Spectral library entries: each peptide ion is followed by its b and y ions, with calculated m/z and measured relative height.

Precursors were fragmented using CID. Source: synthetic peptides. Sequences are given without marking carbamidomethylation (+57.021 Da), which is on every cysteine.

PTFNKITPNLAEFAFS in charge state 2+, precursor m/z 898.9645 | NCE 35
460.219/5 <b4>
471.224/5 <y4>
507.274/1 <b9^2+>
563.816/3 <b10^2+>
588.314/18 <b5>
599.335/2 <b11^2+>
600.266/4 <y5>
663.856/8 <b12^2+>
669.359/2 <y12^2+>
671.304/5 <y6>
701.398/39 <b6>
726.380/7 <y13^2+>
737.390/31 <b13^2+>
772.909/79 <b14^2+>
784.388/19 <y7>
799.914/3 <y14^2+>
802.446/100 <b7>
846.443/62 <b15^2+>
850.438/2 <y15^2+>
995.483/74 <y9>
1013.541/6 <b9>
1096.531/27 <y10>
1126.625/27 <b10>
1197.663/21 <b11>
1209.615/3 <y11>
1326.705/19 <b12>
1337.710/3 <y12>
1451.753/2 <y13>
1473.774/4 <b13>
1544.811/4 <b14>
1598.821/2 <y14>

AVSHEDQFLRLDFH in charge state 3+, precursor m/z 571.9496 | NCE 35
303.145/21 <y2>
395.204/2 <b4>
474.259/2 <y7^2+>
524.246/3 <b5>
531.256/2 <y4>
538.288/8 <y8^2+>
592.296/3 <b10^2+>
595.801/5 <y9^2+>
639.273/7 <b6>
648.838/2 <b11^2+>
660.323/15 <y10^2+>
687.357/3 <y5>
706.352/100 <b12^2+>
728.852/11 <y11^2+>
767.332/1 <b7>
772.368/38 <y12^2+>
779.886/19 <b13^2+>
800.441/2 <y6>

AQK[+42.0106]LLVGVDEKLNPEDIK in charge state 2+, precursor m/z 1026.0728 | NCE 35
370.208/18 <b3>
375.224/6 <y3>
483.293/12 <b4>
483.785/5 <b9^2+>
504.266/2 <y4>
596.377/16 <b5>
600.809/2 <y10^2+>
601.319/37 <y5>
612.353/1 <b11^2+>
650.343/6 <y11^2+>
668.895/2 <b12^2+>
678.854/10 <y12^2+>
695.445/27 <b6>
715.362/19 <y6>
725.917/2 <b13^2+>
728.388/2 <y13^2+>
752.466/9 <b7>
774.443/2 <b14^2+>
784.930/2 <y14^2+>
828.446/15 <y7>
838.965/4 <b15^2+>
841.472/7 <y15^2+>
851.535/39 <b8>
896.478/18 <b16^2+>
926.525/24 <y16^2+>
953.020/9 <b17^2+>
956.541/13 <y8>
966.562/6 <b9>
990.554/6 <y17^2+>
1085.584/35 <y9>
1095.604/5 <b10>
1200.611/35 <y10>
1223.699/3 <b11>
1299.679/14 <y11>
1336.783/21 <b12>
1356.701/100 <y12>
1450.826/44 <b13>
1455.769/38 <y13>
1547.879/2 <b14>
1568.853/18 <y14>
1676.922/6 <b15>
1681.937/9 <y15>
1791.949/28 <b16>
1852.043/1 <y16>
1905.033/1 <b17>

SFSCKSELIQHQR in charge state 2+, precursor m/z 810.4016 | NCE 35
235.108/2 <b2>
303.178/9 <y2>
322.140/2 <b3>
440.236/28 <y3>
482.170/4 <b4>
505.773/2 <y8^2+>
568.295/53 <y4>
569.820/15 <y9^2+>
610.265/7 <b5>
649.835/17 <y10^2+>
681.379/42 <y5>
693.351/47 <y11^2+>
697.297/12 <b6>
723.346/2 <b12^2+>
766.886/7 <y12^2+>
794.463/41 <y6>
826.340/6 <b7>
923.506/28 <y7>
939.424/14 <b8>
1010.538/100 <y8>
1052.508/25 <b9>
1138.633/17 <y9>
1180.567/9 <b10>
1298.663/5 <y10>
1317.626/19 <b11>
1385.695/4 <y11>
1445.684/9 <b12>

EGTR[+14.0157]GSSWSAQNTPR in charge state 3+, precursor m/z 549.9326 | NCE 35
175.119/3 <y1>
187.071/3 <b2>
244.135/1 <y4^2+>
258.132/2 <b5^2+>
272.172/23 <y2>
288.119/1 <b3>
301.648/1 <b6^2+>
308.164/9 <y5^2+>
343.683/11 <y6^2+>
345.164/2 <b7^2+>
373.219/20 <y3>
387.199/17 <y7^2+>
438.204/16 <b8^2+>
458.236/7 <b4>
480.238/14 <y8^2+>
481.720/14 <b9^2+>
487.262/54 <y4>
515.257/9 <b5>
517.239/100 <b10^2+>
523.754/9 <y9^2+>
567.270/4 <y10^2+>
581.268/37 <b11^2+>
602.289/3 <b6>
615.321/56 <y5>
638.289/20 <b12^2+>
680.839/9 <y12^2+>
686.358/27 <y6>
688.813/18 <b13^2+>
689.321/14 <b7>
731.363/3 <y13^2+>
737.339/3 <b14^2+>
759.874/3 <y14^2+>
773.390/29 <y7>
875.401/13 <b8>
959.469/1 <y8>
962.433/5 <b9>
1033.470/6 <b10>

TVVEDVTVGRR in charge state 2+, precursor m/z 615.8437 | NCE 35
175.119/5 <y1>
201.123/9 <b2>
294.682/6 <y5^2+>
300.192/5 <b3>
331.220/2 <y2>
344.217/100 <y6^2+>
388.242/6 <y3>
401.730/30 <y7^2+>
429.234/2 <b4>
466.251/9 <y8^2+>
487.310/14 <y4>
515.786/25 <y9^2+>
528.788/6 <b10^2+>
544.261/9 <b5>
565.320/6 <y10^2+>
588.358/15 <y5>
643.330/4 <b6>
687.426/31 <y6>
744.377/2 <b7>
802.453/8 <y7>
843.446/1 <b8>
931.496/2 <y8>
1030.564/2 <y9>
1056.568/21 <b10>

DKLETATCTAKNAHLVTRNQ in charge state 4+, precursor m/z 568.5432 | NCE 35
209.114/3 <y3^2+>
244.129/5 <b2>
357.213/6 <b3>
365.714/2 <y6^2+>
417.220/2 <y3>
434.243/2 <y7^2+>
451.585/2 <y12^3+>
469.762/3 <y8^2+>
486.256/3 <b4>
504.928/9 <y13^3+>
510.737/2 <b9^2+>
514.584/19 <b14^3+>
518.268/15 <y4>
526.783/3 <y9^2+>
538.611/5 <y14^3+>
546.255/6 <b10^2+>
552.279/12 <b15^3+>
562.290/4 <y15^3+>
585.302/3 <b16^3+>
590.831/5 <y10^2+>
595.972/21 <y16^3+>
617.337/22 <y5>
618.984/2 <b17^3+>
626.349/6 <y11^2+>
638.987/42 <y17^3+>
658.341/3 <b6>
667.324/2 <b12^2+>
671.018/11 <b18^3+>
676.873/100 <y12^2+>
702.843/6 <b13^2+>
709.032/5 <b19^3+>
719.380/2 <y19^3+>
730.421/15 <y6>
756.889/8 <y13^2+>
759.388/1 <b7>
771.372/17 <b14^2+>
807.412/6 <y14^2+>
842.931/2 <y15^2+>
893.455/5 <y16^2+>

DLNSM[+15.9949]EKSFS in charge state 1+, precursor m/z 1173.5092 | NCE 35
430.193/2 <b4>
468.245/13 <y4>
577.229/7 <b5>
597.288/9 <y5>
706.271/26 <b6>
744.323/6 <y6>
831.355/11 <y7>
834.366/17 <b7>
921.398/53 <b8>
945.398/11 <y8>
1058.482/41 <y9>
1068.467/100 <b9>

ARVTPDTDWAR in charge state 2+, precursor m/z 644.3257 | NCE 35
228.146/5 <b2>
246.156/1 <y2>
327.214/2 <b3>
428.262/5 <b4>
428.712/3 <b8^2+>
430.698/2 <y7^2+>
432.235/100 <y3>
481.222/1 <y8^2+>
521.751/2 <b9^2+>
525.314/2 <b5>
530.757/2 <y9^2+>
547.262/2 <y4>
557.270/2 <b10^2+>
608.807/4 <y10^2+>
640.341/3 <b6>
648.310/5 <y5>
741.389/2 <b7>
763.337/2 <y6>
856.416/80 <b8>
860.390/18 <y7>
961.437/6 <y8>
1042.495/5 <b9>
1060.506/11 <y9>
1113.532/7 <b10>

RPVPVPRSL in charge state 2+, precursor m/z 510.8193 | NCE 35
323.705/1 <b6^2+>
334.708/1 <y6^2+>
353.230/2 <b3>
401.756/6 <b7^2+>
445.272/100 <b8^2+>
472.288/2 <y4>
549.351/8 <b5>
668.409/6 <y6>
767.477/1 <y7>
864.530/11 <y8>
889.537/8 <b8>

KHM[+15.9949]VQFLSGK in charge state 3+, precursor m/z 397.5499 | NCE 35
147.113/4 <y1>
202.629/7 <y4^2+>
204.134/7 <y2>
256.636/17 <b4^2+>
266.161/21 <b2>
276.163/9 <y5^2+>
291.166/49 <y3>
320.665/16 <b5^2+>
340.192/7 <y6^2+>
389.727/4 <y7^2+>
404.250/32 <y4>
413.197/7 <b3>
450.742/12 <b7^2+>
463.244/8 <y8^2+>
494.258/7 <b8^2+>
512.265/9 <b4>
522.768/5 <b9^2+>
531.774/20 <y9^2+>
551.319/100 <y5>
640.324/5 <b5>
679.377/12 <y6>
787.392/3 <b6>

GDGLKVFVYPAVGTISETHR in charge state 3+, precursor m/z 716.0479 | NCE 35
312.178/3 <y2>
315.154/7 <y5^2+>
343.161/7 <b4>
359.200/3 <b7^2+>
371.696/3 <y6^2+>
408.734/3 <b8^2+>
413.226/17 <y3>
422.220/10 <y7^2+>
450.730/10 <y8^2+>
471.256/7 <b5>
490.266/7 <b9^2+>
500.265/17 <y9^2+>
535.783/3 <y10^2+>
538.792/24 <b10^2+>
542.268/24 <y4>
570.325/24 <b6>
574.311/48 <b11^2+>
584.309/93 <y11^2+>
623.845/17 <b12^2+>
629.300/100 <y5>
652.356/34 <b13^2+>
665.841/41 <y12^2+>
702.880/10 <b14^2+>
742.384/31 <y6>
759.422/10 <b15^2+>
788.910/28 <y14^2+>
802.938/3 <b16^2+>
816.461/41 <b8>
838.444/28 <y15^2+>
843.432/31 <y7>
867.459/3 <b17^2+>
900.453/100 <y8>
902.491/38 <y16^2+>
917.983/10 <b18^2+>
979.525/86 <b9>
986.512/17 <b19^2+>
987.544/24 <y18^2+>
999.522/21 <y9>
1045.057/7 <y19^2+>
1070.559/10 <y10>
1147.615/31 <b11>
1167.612/14 <y11>
1246.683/10 <b12>
1303.704/7 <b13>

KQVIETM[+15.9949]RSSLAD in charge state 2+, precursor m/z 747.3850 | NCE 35
257.161/3 <b2>
356.229/9 <b3>
469.313/12 <b4>
501.774/6 <b8^2+>
513.232/3 <y9^2+>
545.290/6 <b9^2+>
569.774/3 <y10^2+>
588.806/12 <b10^2+>
598.356/12 <b5>
619.308/9 <y11^2+>
645.348/48 <b11^2+>
648.331/27 <y6>
680.866/100 <b12^2+>
683.338/39 <y12^2+>
699.404/15 <b6>
795.367/6 <y7>
896.414/24 <y8>
1025.457/39 <y9>
1089.572/3 <b9>
1138.541/33 <y10>
1176.604/3 <b10>
1237.609/27 <y11>
1365.668/12 <y12>

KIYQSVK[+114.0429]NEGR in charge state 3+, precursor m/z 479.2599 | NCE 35
310.674/4 <b5^2+>
360.208/100 <b6^2+>
408.720/13 <y6^2+>
452.236/13 <y7^2+>
475.226/6 <y4>
481.277/6 <b7^2+>
516.265/26 <y8^2+>
533.308/18 <b4>
538.298/7 <b8^2+>
597.797/84 <y9^2+>
602.820/33 <b9^2+>
620.340/41 <b5>
631.330/1 <b10^2+>
654.339/55 <y10^2+>
717.364/92 <y5>
719.409/63 <b6>
816.432/6 <y6>
903.464/11 <y7>
961.547/2 <b7>
1031.523/2 <y8>